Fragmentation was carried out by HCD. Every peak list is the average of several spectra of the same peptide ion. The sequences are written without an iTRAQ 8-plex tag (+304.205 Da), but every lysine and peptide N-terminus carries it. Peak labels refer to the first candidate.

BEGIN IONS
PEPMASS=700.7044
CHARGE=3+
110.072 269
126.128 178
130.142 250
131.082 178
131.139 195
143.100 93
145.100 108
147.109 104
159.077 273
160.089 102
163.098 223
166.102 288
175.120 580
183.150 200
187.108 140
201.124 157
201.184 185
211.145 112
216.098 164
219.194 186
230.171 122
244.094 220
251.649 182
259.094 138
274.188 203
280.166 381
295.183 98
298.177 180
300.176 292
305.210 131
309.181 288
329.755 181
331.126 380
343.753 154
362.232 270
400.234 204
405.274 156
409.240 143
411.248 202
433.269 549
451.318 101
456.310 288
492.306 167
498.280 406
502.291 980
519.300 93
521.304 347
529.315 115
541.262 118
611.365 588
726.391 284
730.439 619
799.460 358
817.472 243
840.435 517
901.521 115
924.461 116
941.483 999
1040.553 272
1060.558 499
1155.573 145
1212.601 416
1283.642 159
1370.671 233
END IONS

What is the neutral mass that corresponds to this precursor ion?
A neutral mass of 2099.091 Da follows from (m/z − 1.00728) × 3.

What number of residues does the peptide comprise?
The peptide has 18 residues.

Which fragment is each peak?
175.120 -> y1 +R, 274.188 -> y2 +V, 411.248 -> y3 +H, 498.280 -> y4 +S, 611.365 -> y5 +L, 726.391 -> y6 +D, 840.435 -> y7 +N, 941.483 -> y8 +T, 1040.553 -> y9 +V, 1155.573 -> y10 +D, 1212.601 -> y11 +G, 1283.642 -> y12 +A, 1370.671 -> y13 +S, 362.232 -> b1 +G, 433.269 -> b2 +A, 730.439 -> b5 +SPL, 817.472 -> b6 +S, 1060.558 -> b9 +AGD, 924.461 -> y8-NH3, 502.291 -> b3-H2O, 799.460 -> b6-H2O, 405.274 -> a2, 492.306 -> a3, 131.082 -> internal AS-CO, 159.077 -> internal AS, 183.150 -> internal PL-CO, 201.124 -> internal LS, 211.145 -> internal PL, 216.098 -> internal TN, 244.094 -> internal AGD, 280.166 -> internal SPL-H2O, 298.177 -> internal SPL, 331.126 -> internal TND, 541.262 -> internal PLSAGD, 110.072 -> H immonium, 305.210 -> whole tag

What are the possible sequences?
1. GASPLSAGDVTNDLSHVR, probability 0.99

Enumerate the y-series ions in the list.
y1, y2, y3, y4, y5, y6, y7, y8, y9, y10, y11, y12 and y13.